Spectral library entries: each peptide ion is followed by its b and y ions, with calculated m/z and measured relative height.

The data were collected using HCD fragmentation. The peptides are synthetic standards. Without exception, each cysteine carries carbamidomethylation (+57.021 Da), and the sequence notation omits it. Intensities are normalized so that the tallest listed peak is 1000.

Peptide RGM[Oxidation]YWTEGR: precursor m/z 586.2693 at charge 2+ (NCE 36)
- mass_to_charge:175.12 h:391 assignment:y1
- mass_to_charge:214.13 h:36 assignment:b2
- mass_to_charge:232.14 h:1000 assignment:y2
- mass_to_charge:361.18 h:146 assignment:y3
- mass_to_charge:462.23 h:102 assignment:y4
- mass_to_charge:648.31 h:129 assignment:y5
- mass_to_charge:710.31 h:40 assignment:b5
- mass_to_charge:811.37 h:188 assignment:y6
- mass_to_charge:940.40 h:86 assignment:b7
- mass_to_charge:997.42 h:16 assignment:b8
- mass_to_charge:1015.43 h:48 assignment:y8

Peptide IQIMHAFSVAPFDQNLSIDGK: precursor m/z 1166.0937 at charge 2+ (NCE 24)
- mass_to_charge:204.13 h:159 assignment:y2
- mass_to_charge:355.23 h:146 assignment:b3
- mass_to_charge:519.28 h:192 assignment:y5
- mass_to_charge:623.33 h:236 assignment:b5
- mass_to_charge:694.37 h:437 assignment:b6
- mass_to_charge:841.44 h:270 assignment:b7
- mass_to_charge:874.46 h:296 assignment:y8
- mass_to_charge:923.46 h:204 assignment:y17^2
- mass_to_charge:928.47 h:146 assignment:b8
- mass_to_charge:988.98 h:249 assignment:y18^2
- mass_to_charge:989.49 h:195 assignment:y9
- mass_to_charge:1027.54 h:456 assignment:b9
- mass_to_charge:1045.52 h:263 assignment:y19^2
- mass_to_charge:1098.58 h:1000 assignment:b10
- mass_to_charge:1233.61 h:920 assignment:y11
- mass_to_charge:1304.65 h:756 assignment:y12
- mass_to_charge:1457.72 h:172 assignment:b13
- mass_to_charge:1490.75 h:294 assignment:y14
- mass_to_charge:1637.82 h:376 assignment:y15
- mass_to_charge:1708.85 h:193 assignment:y16

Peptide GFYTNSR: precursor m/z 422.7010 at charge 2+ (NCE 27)
- mass_to_charge:175.12 h:60 assignment:y1
- mass_to_charge:205.10 h:126 assignment:b2
- mass_to_charge:262.15 h:35 assignment:y2
- mass_to_charge:320.66 h:92 assignment:y5^2
- mass_to_charge:368.16 h:11 assignment:b3
- mass_to_charge:376.19 h:155 assignment:y3
- mass_to_charge:477.24 h:536 assignment:y4
- mass_to_charge:640.30 h:1000 assignment:y5

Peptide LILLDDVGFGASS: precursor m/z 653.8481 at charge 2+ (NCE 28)
- mass_to_charge:106.05 h:159 assignment:y1
- mass_to_charge:193.08 h:1000 assignment:y2
- mass_to_charge:227.18 h:832 assignment:b2
- mass_to_charge:264.12 h:39 assignment:y3
- mass_to_charge:321.14 h:90 assignment:y4
- mass_to_charge:340.26 h:396 assignment:b3
- mass_to_charge:453.34 h:75 assignment:b4
- mass_to_charge:468.21 h:76 assignment:y5
- mass_to_charge:525.23 h:206 assignment:y6
- mass_to_charge:568.37 h:68 assignment:b5
- mass_to_charge:624.30 h:48 assignment:y7
- mass_to_charge:683.40 h:82 assignment:b6
- mass_to_charge:782.47 h:119 assignment:b7
- mass_to_charge:839.49 h:190 assignment:b8
- mass_to_charge:854.35 h:40 assignment:y9
- mass_to_charge:967.44 h:51 assignment:y10
- mass_to_charge:986.56 h:72 assignment:b9
- mass_to_charge:1043.58 h:229 assignment:b10
- mass_to_charge:1080.52 h:64 assignment:y11
- mass_to_charge:1114.61 h:87 assignment:b11

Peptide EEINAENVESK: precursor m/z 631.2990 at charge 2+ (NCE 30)
- mass_to_charge:147.11 h:145 assignment:y1
- mass_to_charge:234.14 h:298 assignment:y2
- mass_to_charge:259.09 h:903 assignment:b2
- mass_to_charge:363.19 h:236 assignment:y3
- mass_to_charge:372.18 h:82 assignment:b3
- mass_to_charge:445.71 h:55 assignment:y8^2
- mass_to_charge:462.26 h:135 assignment:y4
- mass_to_charge:486.22 h:27 assignment:b4
- mass_to_charge:502.26 h:80 assignment:y9^2
- mass_to_charge:557.26 h:35 assignment:b5
- mass_to_charge:576.30 h:354 assignment:y5
- mass_to_charge:705.34 h:533 assignment:y6
- mass_to_charge:776.38 h:634 assignment:y7
- mass_to_charge:890.42 h:1000 assignment:y8
- mass_to_charge:1003.51 h:389 assignment:y9
- mass_to_charge:1132.55 h:23 assignment:y10

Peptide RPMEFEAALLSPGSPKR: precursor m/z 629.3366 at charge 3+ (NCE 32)
- mass_to_charge:175.12 h:151 assignment:y1
- mass_to_charge:254.16 h:13 assignment:b2
- mass_to_charge:321.19 h:420 assignment:y6^2
- mass_to_charge:364.71 h:233 assignment:y7^2
- mass_to_charge:395.68 h:42 assignment:b6^2
- mass_to_charge:400.27 h:51 assignment:y3
- mass_to_charge:421.25 h:39 assignment:y8^2
- mass_to_charge:431.20 h:215 assignment:b7^2
- mass_to_charge:466.72 h:314 assignment:b8^2
- mass_to_charge:477.79 h:18 assignment:y9^2
- mass_to_charge:487.30 h:36 assignment:y4
- mass_to_charge:514.24 h:45 assignment:b4
- mass_to_charge:523.26 h:136 assignment:b9^2
- mass_to_charge:544.32 h:169 assignment:y5
- mass_to_charge:579.80 h:30 assignment:b10^2
- mass_to_charge:623.32 h:79 assignment:b11^2
- mass_to_charge:641.37 h:1000 assignment:y6
- mass_to_charge:661.31 h:34 assignment:b5
- mass_to_charge:728.40 h:764 assignment:y7
- mass_to_charge:790.36 h:120 assignment:b6
- mass_to_charge:841.49 h:317 assignment:y8
- mass_to_charge:861.39 h:199 assignment:b7
- mass_to_charge:932.43 h:665 assignment:b8
- mass_to_charge:954.57 h:50 assignment:y9
- mass_to_charge:1025.61 h:21 assignment:y10
- mass_to_charge:1045.51 h:550 assignment:b9
- mass_to_charge:1158.60 h:87 assignment:b10
- mass_to_charge:1245.63 h:81 assignment:b11

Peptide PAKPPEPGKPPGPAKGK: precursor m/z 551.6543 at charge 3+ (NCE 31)
- mass_to_charge:147.11 h:48 assignment:y1
- mass_to_charge:169.10 h:106 assignment:b2
- mass_to_charge:204.13 h:48 assignment:y2
- mass_to_charge:297.19 h:184 assignment:b3
- mass_to_charge:327.70 h:40 assignment:y7^2
- mass_to_charge:332.23 h:16 assignment:y3
- mass_to_charge:359.20 h:17 assignment:b7^2
- mass_to_charge:376.23 h:496 assignment:y8^2
- mass_to_charge:394.24 h:30 assignment:b4
- mass_to_charge:451.76 h:217 assignment:b9^2
- mass_to_charge:517.31 h:166 assignment:y11^2
- mass_to_charge:557.34 h:28 assignment:y6
- mass_to_charge:577.32 h:80 assignment:b12^2
- mass_to_charge:581.83 h:19 assignment:y12^2
- mass_to_charge:620.34 h:122 assignment:b6
- mass_to_charge:630.36 h:104 assignment:y13^2
- mass_to_charge:654.39 h:146 assignment:y7
- mass_to_charge:678.89 h:1000 assignment:y14^2
- mass_to_charge:742.93 h:96 assignment:y15^2
- mass_to_charge:751.45 h:316 assignment:y8
- mass_to_charge:774.41 h:33 assignment:b8
- mass_to_charge:778.45 h:65 assignment:y16^2
- mass_to_charge:902.51 h:133 assignment:b9
- mass_to_charge:1033.62 h:35 assignment:y11